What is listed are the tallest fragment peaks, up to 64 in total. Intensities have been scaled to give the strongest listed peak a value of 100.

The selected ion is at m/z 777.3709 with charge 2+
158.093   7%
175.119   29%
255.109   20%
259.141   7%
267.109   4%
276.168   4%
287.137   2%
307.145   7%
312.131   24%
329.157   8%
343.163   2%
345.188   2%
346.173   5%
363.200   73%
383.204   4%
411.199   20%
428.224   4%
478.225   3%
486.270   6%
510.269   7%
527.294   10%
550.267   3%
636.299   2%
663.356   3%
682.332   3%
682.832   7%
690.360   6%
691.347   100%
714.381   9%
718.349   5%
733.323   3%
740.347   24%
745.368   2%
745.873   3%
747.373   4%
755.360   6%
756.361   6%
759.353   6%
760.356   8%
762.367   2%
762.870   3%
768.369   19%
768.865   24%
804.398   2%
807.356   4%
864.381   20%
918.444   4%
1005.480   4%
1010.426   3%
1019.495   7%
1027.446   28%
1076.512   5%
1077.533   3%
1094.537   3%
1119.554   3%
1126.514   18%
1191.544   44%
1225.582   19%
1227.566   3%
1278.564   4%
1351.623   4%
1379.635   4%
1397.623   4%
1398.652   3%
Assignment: [+57.0215]-DRVVYGGNSADSTR [0.70]; or D[+57.0215]RVVYGGNSADSTR [0.15]
Measured neutral mass: 1552.727 Da
Fragment annotation, taking the likeliest candidate: 158.093 (y1-NH3); 175.119 (y1); 259.141 (y2-NH3); 276.168 (y2); 312.131 (b2-NH3); 329.157 (b2); 345.188 (y3-H2O); 346.173 (y3-NH3); 363.200 (y3); 411.199 (b3-NH3); 428.224 (b3); 478.225 (y4); 510.269 (b4-NH3); 527.294 (b4); 636.299 (y6); 682.332 (y13-H2O++); 682.832 (y13-NH3++); 690.360 (b5); 691.347 (y13++); 747.373 (b6); 768.369 (precursor-H2O++); 768.865 (precursor-NH3++); 804.398 (b7); 807.356 (y8); 864.381 (y9); 918.444 (b8); 1005.480 (b9); 1010.426 (y10-NH3); 1027.446 (y10); 1076.512 (b10); 1126.514 (y11); 1191.544 (b11); 1225.582 (y12); 1278.564 (b12); 1351.623 (a13); 1379.635 (b13)

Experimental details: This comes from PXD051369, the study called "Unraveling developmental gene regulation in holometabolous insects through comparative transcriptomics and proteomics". Source species: Bombyx mori. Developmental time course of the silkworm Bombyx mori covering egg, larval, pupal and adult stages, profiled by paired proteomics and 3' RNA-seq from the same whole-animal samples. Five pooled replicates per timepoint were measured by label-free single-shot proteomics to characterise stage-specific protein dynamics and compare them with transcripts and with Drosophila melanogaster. Sample conditions: material: whole animal; time: pupa, day 3 post-pupation; stage: pupa. Protein digestion was performed with trypsin. Acquired on Orbitrap Exploris 480 with HCD.